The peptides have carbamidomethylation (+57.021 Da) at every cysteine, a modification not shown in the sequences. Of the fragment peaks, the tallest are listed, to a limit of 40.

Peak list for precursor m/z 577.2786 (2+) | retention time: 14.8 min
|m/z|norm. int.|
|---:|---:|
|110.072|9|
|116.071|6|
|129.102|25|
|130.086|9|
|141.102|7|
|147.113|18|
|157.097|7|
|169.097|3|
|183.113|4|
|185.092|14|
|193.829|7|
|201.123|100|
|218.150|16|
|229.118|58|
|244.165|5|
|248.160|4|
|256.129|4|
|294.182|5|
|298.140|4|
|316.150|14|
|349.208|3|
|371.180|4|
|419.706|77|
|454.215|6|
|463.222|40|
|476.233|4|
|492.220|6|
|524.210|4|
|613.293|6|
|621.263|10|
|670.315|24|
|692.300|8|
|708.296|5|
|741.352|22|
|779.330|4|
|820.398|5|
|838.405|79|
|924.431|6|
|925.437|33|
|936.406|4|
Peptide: DLSPAGHEEAK 99%
Modified residues: none | Formula: C48H76N14O19 | Calculated monoisotopic mass: 1152.5411 Da | Precursor mass error: +1.3 ppm | Explained intensity: 91% | Bonds covered: 8 of 10 | Precursor neutral mass: 1152.543 Da | Order not fixed by the main ion series: D1-L2
Peak identities: 147.11 -> y1; 218.15 -> y2; 476.23 -> y4; 613.29 -> y5; 670.32 -> y6; 741.35 -> y7; 371.18 -> y7++; 838.41 -> y8; 419.71 -> y8++; 925.44 -> y9; 463.22 -> y9++; 229.12 -> b2; 316.15 -> b3; 936.41 -> b9; 129.10 -> y1-H2O; 130.09 -> y1-NH3; 820.40 -> y8-H2O; 454.22 -> y9-H2O++; 298.14 -> b3-H2O; 201.12 -> a2; 141.10 -> int PA-CO; 157.10 -> int SP-CO; 169.10 -> int PA; 185.09 -> int SP; 256.13 -> int SPA; 492.22 -> int PAGHE; 621.26 -> int PAGHEE; 110.07 -> immonium H

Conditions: Taxonomy: Homo sapiens. Recorded for this sample: material: saliva; clinical group: healthy; fraction: 6. Method used for fragmentation: HCD.